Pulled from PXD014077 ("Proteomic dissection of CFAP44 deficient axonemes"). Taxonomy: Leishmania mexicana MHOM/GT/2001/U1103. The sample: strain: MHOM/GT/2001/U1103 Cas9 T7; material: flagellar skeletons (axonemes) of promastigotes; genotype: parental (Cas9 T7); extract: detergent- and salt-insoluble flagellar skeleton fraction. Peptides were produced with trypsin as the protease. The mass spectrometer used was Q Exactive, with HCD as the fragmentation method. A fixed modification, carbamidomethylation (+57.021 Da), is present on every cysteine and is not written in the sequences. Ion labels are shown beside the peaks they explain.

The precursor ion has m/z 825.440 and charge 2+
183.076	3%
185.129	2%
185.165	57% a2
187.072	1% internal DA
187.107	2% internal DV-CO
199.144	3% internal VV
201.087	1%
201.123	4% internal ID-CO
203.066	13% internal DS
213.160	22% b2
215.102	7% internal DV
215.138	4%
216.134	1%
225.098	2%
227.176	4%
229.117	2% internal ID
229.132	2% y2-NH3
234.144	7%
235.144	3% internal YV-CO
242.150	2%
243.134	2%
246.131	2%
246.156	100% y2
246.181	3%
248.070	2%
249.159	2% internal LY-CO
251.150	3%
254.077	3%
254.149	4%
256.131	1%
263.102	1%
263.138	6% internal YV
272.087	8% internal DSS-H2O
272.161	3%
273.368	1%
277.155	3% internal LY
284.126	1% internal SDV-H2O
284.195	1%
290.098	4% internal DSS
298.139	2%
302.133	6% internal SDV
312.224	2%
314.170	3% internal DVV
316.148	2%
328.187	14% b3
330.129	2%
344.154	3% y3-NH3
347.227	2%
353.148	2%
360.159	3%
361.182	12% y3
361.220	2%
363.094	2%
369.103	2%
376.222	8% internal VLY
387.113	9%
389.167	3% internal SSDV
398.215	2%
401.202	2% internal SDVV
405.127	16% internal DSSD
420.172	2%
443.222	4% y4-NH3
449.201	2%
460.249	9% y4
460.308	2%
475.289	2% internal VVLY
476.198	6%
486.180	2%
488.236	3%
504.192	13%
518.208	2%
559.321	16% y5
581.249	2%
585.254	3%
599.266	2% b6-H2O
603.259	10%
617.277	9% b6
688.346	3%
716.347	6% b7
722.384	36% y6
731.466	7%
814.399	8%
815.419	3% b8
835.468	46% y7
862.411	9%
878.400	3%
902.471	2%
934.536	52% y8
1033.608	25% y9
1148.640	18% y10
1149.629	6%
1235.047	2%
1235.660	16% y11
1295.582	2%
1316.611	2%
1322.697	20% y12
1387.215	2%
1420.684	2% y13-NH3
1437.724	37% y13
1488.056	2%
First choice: VIDSSDVVLYVVDAR, confident, 99%
Monoisotopic mass: 1648.8672 Da; Explained intensity: 77%; Cleavages seen: 12 of 14; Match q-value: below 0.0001; Protein's organism: Leishmania mexicana; Measured neutral mass: 1648.865 Da; Order not fixed by the main ion series: V1-I2, A14-R15